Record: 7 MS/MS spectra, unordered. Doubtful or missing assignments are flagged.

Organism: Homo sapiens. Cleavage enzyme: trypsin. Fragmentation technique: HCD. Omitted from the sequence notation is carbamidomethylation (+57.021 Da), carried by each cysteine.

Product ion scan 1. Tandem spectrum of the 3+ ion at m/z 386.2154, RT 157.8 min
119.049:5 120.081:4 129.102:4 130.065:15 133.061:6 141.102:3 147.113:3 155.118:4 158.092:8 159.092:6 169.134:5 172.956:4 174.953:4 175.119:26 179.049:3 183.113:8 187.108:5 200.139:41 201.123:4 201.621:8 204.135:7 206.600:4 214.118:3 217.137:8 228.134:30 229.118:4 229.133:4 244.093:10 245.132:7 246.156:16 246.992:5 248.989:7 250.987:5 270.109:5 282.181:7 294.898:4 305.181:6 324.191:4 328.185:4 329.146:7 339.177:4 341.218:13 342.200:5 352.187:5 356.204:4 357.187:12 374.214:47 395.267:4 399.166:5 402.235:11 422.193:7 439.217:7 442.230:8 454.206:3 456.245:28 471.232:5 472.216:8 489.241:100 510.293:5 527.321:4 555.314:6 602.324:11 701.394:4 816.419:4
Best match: NLLDVIDQAR, probability 99%
Explained intensity: 66%
Backbone bonds with an ion: 8 of 9
Order not fixed by the main ion series: N1-L2
Fragment ions: 158.092 y1-NH3; 175.119 y1; 200.139 a2; 201.123 internal LD-CO; 228.134 b2; 229.118 internal LD; 229.133 y2-NH3; 244.093 internal DQ; 246.156 y2; 324.191 b3-NH3; 328.185 internal LDV; 341.218 b3; 342.200 internal LLD; 356.204 y3-H2O; 357.187 y3-NH3; 374.214 y3; 439.217 b4-NH3; 456.245 b4; 471.232 y4-H2O; 472.216 y4-NH3; 489.241 y4; 527.321 a5; 555.314 b5; 602.324 y5; 701.394 y6; 816.419 y7

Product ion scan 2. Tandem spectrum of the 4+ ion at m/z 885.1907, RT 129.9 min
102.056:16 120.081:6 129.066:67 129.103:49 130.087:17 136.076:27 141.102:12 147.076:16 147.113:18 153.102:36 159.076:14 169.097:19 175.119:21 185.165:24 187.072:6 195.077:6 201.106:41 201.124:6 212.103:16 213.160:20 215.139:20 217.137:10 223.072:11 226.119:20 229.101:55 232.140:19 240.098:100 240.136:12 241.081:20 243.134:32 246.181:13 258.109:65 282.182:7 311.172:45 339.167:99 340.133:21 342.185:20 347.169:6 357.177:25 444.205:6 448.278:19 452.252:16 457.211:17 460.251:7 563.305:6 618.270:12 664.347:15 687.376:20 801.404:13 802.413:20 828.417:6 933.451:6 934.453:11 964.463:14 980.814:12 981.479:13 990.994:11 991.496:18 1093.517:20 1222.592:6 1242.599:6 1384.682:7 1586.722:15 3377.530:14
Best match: EQVLEPMLN[Deamidated]GTDKTPALISDYKEYHTDTTVK, probability 70%; alternatively EQVLEPMLNGTDKTPALISDYKEYHTDTTVK selected as M+1, probability 20%
Either deamidation, or the instrument picked a heavier isotope.
Fragment ions, assuming the first: 102.056 a1; 129.103 y1-H2O; 130.087 y1-NH3; 136.076 Y immonium; 141.102 internal PA-CO; 147.113 y1; 159.076 internal GT; 169.097 internal PA; 185.165 internal VL-CO; 201.106 internal PM-CO; 201.124 internal IS; 213.160 internal VL; 215.139 internal LE-CO; 229.101 internal PM; 240.098 b2-H2O; 241.081 b2-NH3; 243.134 internal LE; 246.181 y2; 258.109 b2; 282.182 internal PAL; 339.167 b3-H2O; 342.185 internal PML; 357.177 b3; 448.278 y4; 452.252 b4-H2O; 457.211 internal PMLN[Deamidated]; 563.305 y5; 664.347 y6; 801.404 y7; 828.417 y22+++; 933.451 y16-H2O++; 964.463 y8; 990.994 y17++; 991.496 y17++ isotope; 1093.517 y9; 1384.682 y11; 1586.722 y13

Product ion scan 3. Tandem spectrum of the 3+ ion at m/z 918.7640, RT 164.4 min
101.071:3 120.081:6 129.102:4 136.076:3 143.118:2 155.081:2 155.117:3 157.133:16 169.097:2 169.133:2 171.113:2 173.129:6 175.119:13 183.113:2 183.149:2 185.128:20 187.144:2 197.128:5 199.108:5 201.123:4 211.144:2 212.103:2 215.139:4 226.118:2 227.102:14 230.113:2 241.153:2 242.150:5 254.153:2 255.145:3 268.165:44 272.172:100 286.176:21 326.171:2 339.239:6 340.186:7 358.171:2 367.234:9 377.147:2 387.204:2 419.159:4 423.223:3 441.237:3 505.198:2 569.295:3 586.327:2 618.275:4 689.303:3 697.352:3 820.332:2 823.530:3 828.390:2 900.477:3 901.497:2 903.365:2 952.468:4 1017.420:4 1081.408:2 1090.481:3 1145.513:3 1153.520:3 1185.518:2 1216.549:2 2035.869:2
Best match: ALTVPELTQQMFDAKNM[Oxidation]MAACDPR, probability 60%; alternatively ALTVPELTQQMFDSKNMMAACDPR, probability 10%; alternatively ALTVPELTQQMFDAKNMM[Oxidation]AACDPR, probability 10%; alternatively ALTVPELTQQM[Oxidation]FDAKNMMAACDPR, probability 5%
Fragment ions, assuming the first: 101.071 Q immonium; 120.081 F immonium; 157.133 a2; 169.133 internal VP-CO; 173.129 internal TV-CO; 175.119 y1; 183.113 internal TV-H2O; 185.128 b2; 187.144 internal LT-CO; 197.128 internal VP; 199.108 internal PE-CO; 201.123 internal TV; 212.103 internal TQ-H2O; 215.139 internal LT; 227.102 internal PE; 230.113 internal TQ; 255.145 y2-NH3; 268.165 b3-H2O; 272.172 y2; 286.176 b3; 326.171 internal VPE; 340.186 internal PEL; 358.171 internal TQQ; 367.234 b4-H2O; 441.237 internal PELT; 569.295 internal PELTQ; 689.303 y6; 697.352 internal PELTQQ; 1017.420 y9-CH4SO; 1145.513 y10-CH4SO; 1153.520 y20-CH4SO++; 1185.518 y20++; 1216.549 y11-CH4SO

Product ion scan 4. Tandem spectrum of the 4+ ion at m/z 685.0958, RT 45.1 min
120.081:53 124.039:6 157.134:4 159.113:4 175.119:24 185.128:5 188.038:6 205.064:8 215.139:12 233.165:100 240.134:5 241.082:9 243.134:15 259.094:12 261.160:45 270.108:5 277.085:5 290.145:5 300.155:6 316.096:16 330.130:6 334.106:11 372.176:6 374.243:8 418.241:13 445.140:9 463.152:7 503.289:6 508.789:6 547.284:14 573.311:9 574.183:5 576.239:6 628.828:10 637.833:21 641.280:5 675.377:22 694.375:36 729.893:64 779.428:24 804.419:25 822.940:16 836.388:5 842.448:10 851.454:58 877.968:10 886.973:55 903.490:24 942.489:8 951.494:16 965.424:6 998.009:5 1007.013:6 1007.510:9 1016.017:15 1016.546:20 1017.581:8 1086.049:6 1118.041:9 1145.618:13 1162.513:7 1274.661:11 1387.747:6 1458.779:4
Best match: FIIEGM[Oxidation]EEAGSVALEELVEKEKDR, probability 99%
Explained intensity: 92%
Backbone bonds with an ion: 21 of 23
Order not fixed by the main ion series: F1-I2, G5-M6
Fragment ions: 120.081 F immonium; 157.134 internal AL-CO; 175.119 y1; 185.128 internal AL; 205.064 internal GM[Oxidation]; 215.139 internal IE-CO; 233.165 a2; 241.082 internal EE-H2O; 243.134 internal IE; 259.094 internal EE; 261.160 b2; 277.085 internal M[Oxidation]E; 290.145 y2; 300.155 internal IEG; 316.096 internal EGM[Oxidation]-H2O; 330.130 internal EEA; 334.106 internal EGM[Oxidation]; 372.176 internal LEE; 374.243 b3; 418.241 y3; 463.152 internal EGM[Oxidation]E; 503.289 b4; 508.789 y8++; 547.284 y4; 573.311 y9++; 628.828 y10-H2O++; 637.833 y10++; 675.377 y5; 694.375 y11++; 729.893 y12++; 779.428 y13++; 804.419 y6; 822.940 y14++; 836.388 b7; 842.448 y15-H2O++; 851.454 y15++; 877.968 y16-H2O++; 886.973 y16++; 903.490 y7; 942.489 y17-H2O++; 951.494 y17++; 965.424 b8; 1007.013 y18-H2O++; 1007.510 y18-NH3++; 1016.017 y18++; 1086.049 y20-CH4SO++; 1118.041 y20++; 1145.618 y9; 1162.513 b11-H2O; 1274.661 y10; 1387.747 y11; 1458.779 y12

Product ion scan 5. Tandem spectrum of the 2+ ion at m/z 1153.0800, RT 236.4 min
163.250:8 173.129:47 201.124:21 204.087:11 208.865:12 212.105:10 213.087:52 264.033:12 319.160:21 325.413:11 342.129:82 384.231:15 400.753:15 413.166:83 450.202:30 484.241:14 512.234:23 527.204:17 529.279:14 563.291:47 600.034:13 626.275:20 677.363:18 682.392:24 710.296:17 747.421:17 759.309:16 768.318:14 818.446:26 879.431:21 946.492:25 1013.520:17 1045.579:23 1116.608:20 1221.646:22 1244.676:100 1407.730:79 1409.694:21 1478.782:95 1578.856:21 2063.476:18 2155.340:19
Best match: SIN[Deamidated]PDEAVAYGAAVQAAILMGDK, probability 75%; alternatively SINPDEAVAYGAAVQAAILMGDK selected as M+1, probability 25%
Either deamidation, or the instrument picked a heavier isotope.
Fragment ions, assuming the first: 173.129 a2; 201.124 b2; 213.087 internal N[Deamidated]P; 319.160 y3; 342.129 internal PDE; 413.166 internal PDEA; 450.202 y4; 512.234 internal PDEAV; 563.291 y5; 710.296 b7-H2O; 747.421 y7; 818.446 y8; 946.492 y9; 1045.579 y10; 1116.608 y11; 1244.676 y13; 1407.730 y14; 1478.782 y15

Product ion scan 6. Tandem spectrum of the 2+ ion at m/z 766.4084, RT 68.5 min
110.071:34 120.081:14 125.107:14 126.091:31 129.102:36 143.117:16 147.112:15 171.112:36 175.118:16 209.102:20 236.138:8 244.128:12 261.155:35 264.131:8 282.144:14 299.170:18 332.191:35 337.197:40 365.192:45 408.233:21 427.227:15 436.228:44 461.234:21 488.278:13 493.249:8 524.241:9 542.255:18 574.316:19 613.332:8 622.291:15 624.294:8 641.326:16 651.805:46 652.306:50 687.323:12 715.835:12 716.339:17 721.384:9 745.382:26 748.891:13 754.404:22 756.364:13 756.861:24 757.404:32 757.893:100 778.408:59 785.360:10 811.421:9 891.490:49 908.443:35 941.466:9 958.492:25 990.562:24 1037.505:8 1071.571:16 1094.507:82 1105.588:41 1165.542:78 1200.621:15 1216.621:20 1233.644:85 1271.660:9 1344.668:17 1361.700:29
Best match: [Acetyl]-KQQDVLGFLEANK, probability 99%
Explained intensity: 55%
Backbone bonds with an ion: 12 of 12
Order not fixed by the main ion series: none
Fragment ions: 120.081 F immonium; 129.102 y1-H2O; 143.117 a1; 147.112 y1; 171.112 b1; 244.128 y2-NH3; 261.155 y2; 282.144 b2-NH3; 299.170 b2; 332.191 y3; 427.227 b3; 461.234 y4; 524.241 b4-H2O; 542.255 b4; 574.316 y5; 613.332 a5; 624.294 b5-NH3; 641.326 b5; 721.384 y6; 754.404 b6; 757.404 parent-H2O++; 757.893 parent-NH3++; 778.408 y7; 811.421 b7; 891.490 y8; 941.466 b8-NH3; 958.492 b8; 990.562 y9; 1071.571 b9; 1105.588 y10; 1200.621 b10; 1216.621 y11-NH3; 1233.644 y11; 1271.660 b11; 1344.668 y12-NH3; 1361.700 y12

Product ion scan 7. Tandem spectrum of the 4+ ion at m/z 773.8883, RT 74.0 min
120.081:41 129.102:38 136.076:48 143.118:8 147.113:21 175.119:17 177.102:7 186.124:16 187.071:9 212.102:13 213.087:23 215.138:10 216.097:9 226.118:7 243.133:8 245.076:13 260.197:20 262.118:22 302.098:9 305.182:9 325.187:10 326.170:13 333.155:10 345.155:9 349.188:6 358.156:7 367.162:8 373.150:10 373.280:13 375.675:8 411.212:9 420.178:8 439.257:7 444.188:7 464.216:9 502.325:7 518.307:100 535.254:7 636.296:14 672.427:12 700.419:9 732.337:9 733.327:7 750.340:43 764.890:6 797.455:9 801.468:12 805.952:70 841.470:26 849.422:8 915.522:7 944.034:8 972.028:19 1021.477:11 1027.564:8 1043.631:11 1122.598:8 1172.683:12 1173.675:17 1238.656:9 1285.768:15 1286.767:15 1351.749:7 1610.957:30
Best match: YGKDATNVGDEGGFAPNILEN[Deamidated]KEGLELLK, probability 60%; alternatively YGKDATNVGDEGGFAPN[Deamidated]ILENKEGLELLK, probability 40%
Positional isomers that this scan does not fully resolve.
Fragment ions, assuming the first: 120.081 F immonium; 129.102 y1-H2O; 136.076 Y immonium; 147.113 y1; 186.124 internal GK; 187.071 internal DA; 212.102 internal PN; 215.138 internal LE-CO; 216.097 internal TN; 243.133 internal LE; 245.076 internal DE; 260.197 y2; 262.118 internal GGF; 302.098 internal GDE; 325.187 internal PNI; 333.155 internal GGFA; 349.188 b3; 367.162 b7-NH3++; 373.280 y3; 375.675 b7++; 464.216 b4; 502.325 y4; 535.254 b5; 636.296 b6; 672.427 y6; 732.337 b7-H2O; 733.327 b7-NH3; 750.340 b7; 801.468 y7; 805.952 y14++; 841.470 y15++; 849.422 b8; 972.028 y18++; 1027.564 y9-NH3